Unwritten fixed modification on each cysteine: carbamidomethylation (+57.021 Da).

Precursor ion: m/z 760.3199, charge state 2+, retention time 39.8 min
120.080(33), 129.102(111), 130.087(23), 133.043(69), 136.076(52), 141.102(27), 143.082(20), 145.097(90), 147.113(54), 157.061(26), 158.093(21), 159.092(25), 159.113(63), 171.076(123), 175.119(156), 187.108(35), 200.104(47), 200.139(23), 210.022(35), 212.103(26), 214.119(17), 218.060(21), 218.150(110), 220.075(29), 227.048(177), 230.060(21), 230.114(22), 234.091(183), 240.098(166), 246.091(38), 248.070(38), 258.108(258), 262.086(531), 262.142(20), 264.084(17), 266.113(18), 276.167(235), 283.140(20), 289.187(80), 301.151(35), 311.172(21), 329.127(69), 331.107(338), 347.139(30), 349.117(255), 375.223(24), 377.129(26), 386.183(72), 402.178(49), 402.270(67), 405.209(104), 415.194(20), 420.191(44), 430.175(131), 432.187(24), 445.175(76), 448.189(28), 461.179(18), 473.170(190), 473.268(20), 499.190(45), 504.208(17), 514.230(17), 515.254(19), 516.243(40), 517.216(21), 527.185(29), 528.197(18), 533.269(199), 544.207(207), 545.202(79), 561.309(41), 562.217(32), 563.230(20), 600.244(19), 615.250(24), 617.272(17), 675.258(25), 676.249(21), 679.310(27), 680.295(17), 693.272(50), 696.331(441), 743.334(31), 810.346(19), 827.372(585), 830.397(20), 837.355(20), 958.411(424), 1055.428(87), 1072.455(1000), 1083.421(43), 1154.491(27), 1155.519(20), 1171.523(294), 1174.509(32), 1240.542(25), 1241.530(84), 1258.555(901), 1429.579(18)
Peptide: TCSVNMMYQETR
Est. probability: 0.99
Modifications: only the fixed ones
Elemental formula: C60H98N18O22S3
Cleavages seen: 10 of 11
Species: Dicentrarchus labrax
Precursor neutral mass: 1518.625 Da
Stretches of unproven order: T1-C2
Peak assignments: 133.043 imm(C(cam)) | 136.076 imm(Y) | 158.093 y1-NH3 | 159.113 internal SV-CO | 175.119 y1 | 187.108 internal SV | 214.119 internal VN | 220.075 internal CS-CO | 230.060 internal CS-H2O | 230.114 internal QE-CO | 234.091 a2 | 240.098 internal QE-H2O | 246.091 internal NM | 248.070 internal CS | 258.108 internal QE | 262.086 b2 | 276.167 y2 | 283.140 internal SVN-H2O | 301.151 internal SVN | 329.127 internal CSV-H2O | 331.107 b3-H2O | 347.139 internal CSV | 349.117 b3 | 377.129 internal NMM | 405.209 y3 | 420.191 a4 | 430.175 b4-H2O | 448.189 b4 | 461.179 internal CSVN | 515.254 y4-H2O | 516.243 y4-NH3 | 533.269 y4 | 545.202 b5-NH3 | 675.258 b6-H2O | 676.249 b6-NH3 | 679.310 y5-NH3 | 693.272 b6 | 696.331 y5 | 810.346 y6-NH3 | 827.372 y6 | 958.411 y7 | 1055.428 y8-NH3 | 1072.455 y8 | 1154.491 y9-NH3 | 1171.523 y9 | 1240.542 y10-H2O | 1241.530 y10-NH3 | 1258.555 y10

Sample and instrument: organism=Dicentrarchus labrax. The sample: material: blood serum. Protein digestion was performed with trypsin. Instrument = Orbitrap Exploris 480.